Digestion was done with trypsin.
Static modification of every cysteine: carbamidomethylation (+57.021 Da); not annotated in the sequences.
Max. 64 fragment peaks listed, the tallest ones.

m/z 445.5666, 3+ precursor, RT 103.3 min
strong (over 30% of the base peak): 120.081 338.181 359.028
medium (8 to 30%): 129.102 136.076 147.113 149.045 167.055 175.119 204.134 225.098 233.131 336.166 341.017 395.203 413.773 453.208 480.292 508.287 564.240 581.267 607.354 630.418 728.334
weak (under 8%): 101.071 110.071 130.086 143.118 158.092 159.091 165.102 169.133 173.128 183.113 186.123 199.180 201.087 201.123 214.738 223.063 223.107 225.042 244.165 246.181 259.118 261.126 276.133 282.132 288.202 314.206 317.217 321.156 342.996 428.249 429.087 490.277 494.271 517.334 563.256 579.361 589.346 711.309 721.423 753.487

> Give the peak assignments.
ion	m/z
y1 +R	175.119
y3 +DY	453.208
y4 +Q	581.267
y5 +F	728.334
b2 +SH	225.098
b3 +L	338.181
b4 +G	395.203
b5 +I	508.287
b6 +V	607.354
y1-NH3	158.092
y2-NH3	321.156
y4-H2O	563.256
y4-NH3	564.240
y4-H2O²⁺	282.132
y5-NH3	711.309
b5-H2O	490.277
b6-H2O	589.346
a5	480.292
a6	579.361
int. FQ	276.133
imm. Q	101.071
imm. H	110.071
imm. F	120.081
imm. Y	136.076

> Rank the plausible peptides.
SHLGIVFQDYR
Confidence: confident, 99%
Other contenders: none close

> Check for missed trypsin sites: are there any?
Count: 0.

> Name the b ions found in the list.
b2, b3, b4, b5 and b6.